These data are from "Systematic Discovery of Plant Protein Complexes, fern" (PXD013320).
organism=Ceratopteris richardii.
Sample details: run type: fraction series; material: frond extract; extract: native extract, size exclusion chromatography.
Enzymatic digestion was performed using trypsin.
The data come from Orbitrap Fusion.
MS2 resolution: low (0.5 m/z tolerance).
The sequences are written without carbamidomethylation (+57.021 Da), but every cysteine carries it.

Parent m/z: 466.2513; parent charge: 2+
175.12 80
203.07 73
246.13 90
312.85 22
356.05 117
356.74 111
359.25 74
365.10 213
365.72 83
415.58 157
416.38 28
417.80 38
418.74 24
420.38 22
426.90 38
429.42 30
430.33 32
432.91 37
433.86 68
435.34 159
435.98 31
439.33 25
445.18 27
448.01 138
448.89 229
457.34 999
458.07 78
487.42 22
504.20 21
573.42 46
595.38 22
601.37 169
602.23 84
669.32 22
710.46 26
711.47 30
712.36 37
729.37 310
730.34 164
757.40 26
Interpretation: TTQNQLAR
Estimated confidence: secure
Mods: none | Precursor error: -0.3 ppm | Share of listed intensity explained: 64% | Stretches of unproven order: none
Interpreted peaks:
  175.12 y1 or a2
  203.07 b2
  246.13 y2
  359.25 y3
  365.10 y6++
  415.58 y7++
  445.18 b4
  457.34 precursor-H2O++
  487.42 y4
  601.37 y5
  602.23 y5 M+1
  669.32 b6-NH3
  712.36 y6-NH3
  729.37 y6
  730.34 y6 M+1
  757.40 b7